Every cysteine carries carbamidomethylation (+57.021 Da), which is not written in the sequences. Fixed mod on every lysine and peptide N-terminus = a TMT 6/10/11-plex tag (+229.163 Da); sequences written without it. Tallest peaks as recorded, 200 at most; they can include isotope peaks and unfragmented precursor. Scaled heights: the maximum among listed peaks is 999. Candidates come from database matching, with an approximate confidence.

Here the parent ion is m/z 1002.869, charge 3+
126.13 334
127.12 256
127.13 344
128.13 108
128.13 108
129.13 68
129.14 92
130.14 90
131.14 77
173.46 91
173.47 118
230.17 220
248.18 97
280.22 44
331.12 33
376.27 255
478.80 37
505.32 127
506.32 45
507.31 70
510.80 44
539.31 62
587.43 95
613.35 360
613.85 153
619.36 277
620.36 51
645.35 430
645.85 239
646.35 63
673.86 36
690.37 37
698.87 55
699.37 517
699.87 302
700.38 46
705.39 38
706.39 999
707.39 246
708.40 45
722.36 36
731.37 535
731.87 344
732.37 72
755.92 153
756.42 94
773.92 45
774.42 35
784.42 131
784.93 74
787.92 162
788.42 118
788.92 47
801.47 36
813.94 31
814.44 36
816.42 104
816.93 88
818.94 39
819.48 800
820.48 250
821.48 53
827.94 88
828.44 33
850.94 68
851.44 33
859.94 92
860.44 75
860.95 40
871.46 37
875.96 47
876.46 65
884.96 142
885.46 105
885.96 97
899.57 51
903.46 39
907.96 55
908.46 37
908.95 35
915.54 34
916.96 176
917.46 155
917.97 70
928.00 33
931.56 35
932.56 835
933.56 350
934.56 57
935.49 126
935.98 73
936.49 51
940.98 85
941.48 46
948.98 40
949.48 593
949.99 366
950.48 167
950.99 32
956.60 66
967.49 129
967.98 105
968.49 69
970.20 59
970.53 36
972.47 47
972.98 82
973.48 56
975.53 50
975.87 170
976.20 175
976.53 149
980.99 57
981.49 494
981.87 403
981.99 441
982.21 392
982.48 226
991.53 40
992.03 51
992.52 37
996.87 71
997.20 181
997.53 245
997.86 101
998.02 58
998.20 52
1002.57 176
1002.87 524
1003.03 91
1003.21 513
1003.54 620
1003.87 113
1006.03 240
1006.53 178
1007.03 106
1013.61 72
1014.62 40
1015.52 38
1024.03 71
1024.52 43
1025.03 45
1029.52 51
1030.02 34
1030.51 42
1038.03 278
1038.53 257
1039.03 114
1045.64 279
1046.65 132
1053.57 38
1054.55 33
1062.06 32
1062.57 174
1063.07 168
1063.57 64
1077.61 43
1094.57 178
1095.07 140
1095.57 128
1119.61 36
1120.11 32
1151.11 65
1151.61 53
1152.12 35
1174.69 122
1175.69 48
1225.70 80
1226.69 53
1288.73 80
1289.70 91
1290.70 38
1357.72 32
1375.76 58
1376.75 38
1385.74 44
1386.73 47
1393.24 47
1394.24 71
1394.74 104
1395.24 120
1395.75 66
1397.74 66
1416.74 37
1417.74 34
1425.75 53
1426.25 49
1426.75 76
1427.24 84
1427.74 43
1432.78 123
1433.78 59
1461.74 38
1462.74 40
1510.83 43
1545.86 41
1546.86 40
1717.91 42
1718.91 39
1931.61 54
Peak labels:
  376.27 y1
  505.32 y2
  619.36 y3
  706.39 y4
  819.48 y5
  932.56 y6
  1045.64 y7
  1288.73 y9
  1375.76 y10
  1432.78 y11
  1545.86 y12
  1717.91 y14
  587.43 b1
  510.80 b5++
  1077.61 b6
  539.31 b6++
  645.35 b8++
  673.86 b9++
  1461.74 b10
  731.37 b10++
  787.92 b11++
  816.42 b12++
  859.94 b13++
  916.96 b14++
  981.49 b15++
  1038.03 b16++
  1094.57 b17++
  1151.11 b18++
  801.47 y5-H2O
  915.54 y6-NH3
  899.57 b4-CH4SO
  956.60 b5-CH4SO
  1013.61 b6-CH4SO
  1225.70 b8-CH4SO
  1397.74 b10-CH4SO
  722.36 b10-H2O++
  1510.83 b11-CH4SO
  850.94 b13-H2O++
  907.96 b14-H2O++
  972.47 b15-H2O++
  972.98 b15-NH3++
  1029.52 b16-NH3++
  996.87 precursor-H2O+++
  997.20 precursor-NH3+++
  1002.87 precursor+++
  331.12 int(SNE)
  230.17 cleaved tag
  126.13 tag reporter
  127.12 tag reporter
  127.13 tag reporter
  128.13 tag reporter
  128.13 tag reporter
  129.13 tag reporter
  129.14 tag reporter
  130.14 tag reporter
  131.14 tag reporter
  506.32 y2 isotope
  620.36 y3 isotope
  645.85 b8++ isotope
  646.35 b8++ 2nd isotope
  707.39 y4 isotope
  708.40 y4 2nd isotope
  731.87 b10++ isotope
  732.37 b10++ 2nd isotope
  788.42 b11++ isotope
  788.92 b11++ 2nd isotope
  816.93 b12++ isotope
  820.48 y5 isotope
  821.48 y5 2nd isotope
  851.44 b13-H2O++ isotope
  860.44 b13++ isotope
  860.95 b13++ 2nd isotope
  908.46 b14-H2O++ isotope
  908.95 b14-H2O++ 2nd isotope
  917.46 b14++ isotope
  917.97 b14++ 2nd isotope
  933.56 y6 isotope
  934.56 y6 2nd isotope
  973.48 b15-NH3++ isotope
  981.99 b15++ isotope
  997.53 precursor-NH3+++ isotope
  997.86 precursor-NH3+++ 2nd isotope
  998.20 precursor-NH3+++ 3rd isotope
  1003.21 precursor+++ isotope
  1003.54 precursor+++ 2nd isotope
  1003.87 precursor+++ 3rd isotope
  1014.62 b6-CH4SO isotope
  1030.02 b16-NH3++ isotope
  1030.51 b16-NH3++ 2nd isotope
  1038.53 b16++ isotope
  1039.03 b16++ 2nd isotope
  1046.65 y7 isotope
  1095.07 b17++ isotope
  1095.57 b17++ 2nd isotope
  1151.61 b18++ isotope
  1152.12 b18++ 2nd isotope
  1226.69 b8-CH4SO isotope
  1433.78 y11 isotope
  1462.74 b10 isotope
  1546.86 y12 isotope
  1718.91 y14 isotope
Peptide: KM(+15.99)QTGGPDGDLGSNEILLSNEK
Assignment confidence: 0.99
Modifications: oxidation on M2 | Molecular formula: C119[13C]12H219N30[15N]3O44S | Calculated mass: 3005.5948 Da | Explained intensity: 61% | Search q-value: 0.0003 | Protein match: NAD-specific glutamate dehydrogenase (CTHT_0027020, G0S6V6) | Residues: 769-790

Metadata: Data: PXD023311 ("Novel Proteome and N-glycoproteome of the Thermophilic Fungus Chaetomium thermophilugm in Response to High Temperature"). Organism: Thermochaetoides thermophila. The protease here was trypsin. Fragmentation by HCD; spectra measured on Q Exactive Plus.